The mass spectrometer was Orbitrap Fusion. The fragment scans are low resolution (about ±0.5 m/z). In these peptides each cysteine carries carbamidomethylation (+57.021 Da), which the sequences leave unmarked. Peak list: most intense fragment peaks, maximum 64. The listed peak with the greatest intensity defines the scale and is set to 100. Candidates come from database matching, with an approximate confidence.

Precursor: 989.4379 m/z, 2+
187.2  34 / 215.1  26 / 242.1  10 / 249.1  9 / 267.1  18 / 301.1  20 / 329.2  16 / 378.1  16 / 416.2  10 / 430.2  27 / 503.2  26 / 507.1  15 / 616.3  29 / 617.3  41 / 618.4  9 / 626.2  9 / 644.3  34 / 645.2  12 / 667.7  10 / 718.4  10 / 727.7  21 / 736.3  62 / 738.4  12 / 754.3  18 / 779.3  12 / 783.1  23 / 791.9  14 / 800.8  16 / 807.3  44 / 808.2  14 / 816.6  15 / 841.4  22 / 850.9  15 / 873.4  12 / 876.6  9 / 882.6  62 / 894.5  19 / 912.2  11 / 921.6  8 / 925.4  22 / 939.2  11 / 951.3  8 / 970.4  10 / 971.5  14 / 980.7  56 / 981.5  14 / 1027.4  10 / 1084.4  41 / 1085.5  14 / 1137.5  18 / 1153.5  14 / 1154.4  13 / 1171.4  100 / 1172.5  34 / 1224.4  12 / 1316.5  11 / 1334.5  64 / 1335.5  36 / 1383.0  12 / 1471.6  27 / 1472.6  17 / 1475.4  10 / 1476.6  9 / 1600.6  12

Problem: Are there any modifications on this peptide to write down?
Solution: Yes, this peptide has a heavy SILAC label on K18.

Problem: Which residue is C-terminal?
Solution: That is lysine (K).

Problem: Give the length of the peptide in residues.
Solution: The peptide has 18 residues.

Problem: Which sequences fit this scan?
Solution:
1) TLYEHYSGGESHNSSSSK[+8.0142] | 99%

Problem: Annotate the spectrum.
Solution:
a2: 187.2
b2: 215.1
y2: 242.1
y3: 329.2
b3: 378.1
y4: 416.2
y5: 503.2
b4: 507.1
a5: 616.3
y6: 617.3
y6 M+1: 618.4
b5-H2O: 626.2
b5: 644.3
b5 M+1: 645.2
y13(2+): 667.7
y14(2+) or y7-H2O: 736.3
b13(2+): 738.4
y7: 754.3
a6: 779.3
y15-H2O(2+): 791.9
y15(2+): 800.8
b6: 807.3
b6 M+1: 808.2
y8: 841.4
y16-H2O(2+): 873.4
y16(2+): 882.6
b7: 894.5
b8: 951.3
y9: 970.4
parent-H2O(2+): 980.7
y10: 1027.4
y11: 1084.4
y11 M+1: 1085.5
b10: 1137.5
y12-H2O: 1153.5
y12: 1171.4
y12 M+1: 1172.5
b11: 1224.4
y13-H2O: 1316.5
y13: 1334.5
y13 M+1: 1335.5
y14: 1471.6
y14 M+1: 1472.6
b13: 1475.4
b13 M+1: 1476.6
y15: 1600.6